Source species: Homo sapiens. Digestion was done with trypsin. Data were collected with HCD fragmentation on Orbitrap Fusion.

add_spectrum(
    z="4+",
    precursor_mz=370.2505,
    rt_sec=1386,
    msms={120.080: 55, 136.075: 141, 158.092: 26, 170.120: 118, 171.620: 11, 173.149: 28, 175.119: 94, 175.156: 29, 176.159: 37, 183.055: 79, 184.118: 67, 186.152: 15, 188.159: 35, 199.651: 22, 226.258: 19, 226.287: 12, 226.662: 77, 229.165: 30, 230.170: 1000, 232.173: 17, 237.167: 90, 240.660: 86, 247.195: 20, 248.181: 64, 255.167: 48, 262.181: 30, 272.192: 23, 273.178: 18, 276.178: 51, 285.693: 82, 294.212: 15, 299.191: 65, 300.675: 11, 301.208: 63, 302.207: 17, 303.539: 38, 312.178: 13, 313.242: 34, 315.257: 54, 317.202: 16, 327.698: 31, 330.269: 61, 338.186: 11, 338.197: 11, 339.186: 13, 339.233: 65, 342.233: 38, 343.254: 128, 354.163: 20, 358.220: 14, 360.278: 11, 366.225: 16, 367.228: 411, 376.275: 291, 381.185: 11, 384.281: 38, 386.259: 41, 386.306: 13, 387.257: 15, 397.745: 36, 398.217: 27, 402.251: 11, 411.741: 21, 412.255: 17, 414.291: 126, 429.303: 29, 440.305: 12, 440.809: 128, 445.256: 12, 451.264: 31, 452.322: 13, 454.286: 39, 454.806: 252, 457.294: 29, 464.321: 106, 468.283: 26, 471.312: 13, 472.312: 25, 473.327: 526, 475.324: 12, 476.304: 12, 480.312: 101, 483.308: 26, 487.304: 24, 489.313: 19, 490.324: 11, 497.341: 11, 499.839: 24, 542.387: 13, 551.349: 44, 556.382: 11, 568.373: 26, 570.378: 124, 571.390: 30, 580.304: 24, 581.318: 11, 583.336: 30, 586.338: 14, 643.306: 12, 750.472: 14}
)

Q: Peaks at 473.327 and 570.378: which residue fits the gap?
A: Observed 97.051, residue mass 97.053, matched to proline (P).

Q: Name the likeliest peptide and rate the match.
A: {"[TMT6plex]-HLAK[TMT6plex]PPK[TMT6plex]": 0.99}

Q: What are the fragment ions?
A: 376.28 -> y1, 473.33 -> y2, 237.17 -> y2 2+, 570.38 -> y3, 285.69 -> y3 2+, 464.32 -> y4 2+, 499.84 -> y5 2+, 556.38 -> y6 2+, 367.23 -> b1, 184.12 -> b1 2+, 480.31 -> b2, 240.66 -> b2 2+, 551.35 -> b3, 276.18 -> b3 2+, 454.81 -> b4 2+, 303.54 -> b4 3+, 339.23 -> a1, 452.32 -> a2, 542.39 -> LAK[TMT6plex] internal, 230.17 -> cleaved tag

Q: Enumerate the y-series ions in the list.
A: y1, y2, y3, y4, y5 and y6.

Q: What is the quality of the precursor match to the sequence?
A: Against the calculated m/z of 370.2510, the error is -1.4 ppm.

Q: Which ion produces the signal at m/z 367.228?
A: The peak at m/z 367.228 belongs to b1, i.e. the first residue (H), charge 1+.